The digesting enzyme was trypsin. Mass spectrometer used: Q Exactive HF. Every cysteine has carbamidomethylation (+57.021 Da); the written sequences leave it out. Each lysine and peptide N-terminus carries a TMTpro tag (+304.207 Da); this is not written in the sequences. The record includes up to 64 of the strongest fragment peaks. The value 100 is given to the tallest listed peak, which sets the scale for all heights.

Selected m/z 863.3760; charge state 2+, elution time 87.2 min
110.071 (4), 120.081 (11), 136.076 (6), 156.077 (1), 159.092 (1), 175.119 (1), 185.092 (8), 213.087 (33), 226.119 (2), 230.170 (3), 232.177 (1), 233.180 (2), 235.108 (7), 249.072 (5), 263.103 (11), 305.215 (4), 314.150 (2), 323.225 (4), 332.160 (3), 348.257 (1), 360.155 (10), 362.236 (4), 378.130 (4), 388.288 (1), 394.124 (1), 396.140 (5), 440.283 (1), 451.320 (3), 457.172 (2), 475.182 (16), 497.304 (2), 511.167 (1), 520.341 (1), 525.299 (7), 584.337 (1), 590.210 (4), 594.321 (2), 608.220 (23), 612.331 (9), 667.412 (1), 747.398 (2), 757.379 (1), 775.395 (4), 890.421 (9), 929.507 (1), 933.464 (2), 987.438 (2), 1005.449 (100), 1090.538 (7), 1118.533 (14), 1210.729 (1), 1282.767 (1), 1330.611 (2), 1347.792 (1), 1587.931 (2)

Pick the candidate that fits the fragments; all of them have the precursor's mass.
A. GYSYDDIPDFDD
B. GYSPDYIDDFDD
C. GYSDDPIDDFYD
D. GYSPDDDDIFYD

Final answer: A, GYSYDDIPDFDD.

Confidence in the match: very high
Marked peaks:
- Imm-F, 120.081
- Imm-Y, 136.076
- int. PD-28, 185.092
- int. PD, 213.087
- int. DF-28, 235.108
- y2, 249.072
- int. DF, 263.103
- tag ion, 305.215
- int. PDF, 360.155
- b1, 362.236
- y3-18, 378.130
- int. YDD, 394.124
- y3, 396.140
- int. PDFD, 475.182
- a2, 497.304
- y4, 511.167
- b2, 525.299
- a3, 584.337
- y5-18, 590.210
- b3-18, 594.321
- y5, 608.220
- b3, 612.331
- a4, 747.398
- b4-18, 757.379
- b4, 775.395
- b5, 890.421
- b6-18, 987.438
- b6, 1005.449
- a7, 1090.538
- b7, 1118.533
- b9, 1330.611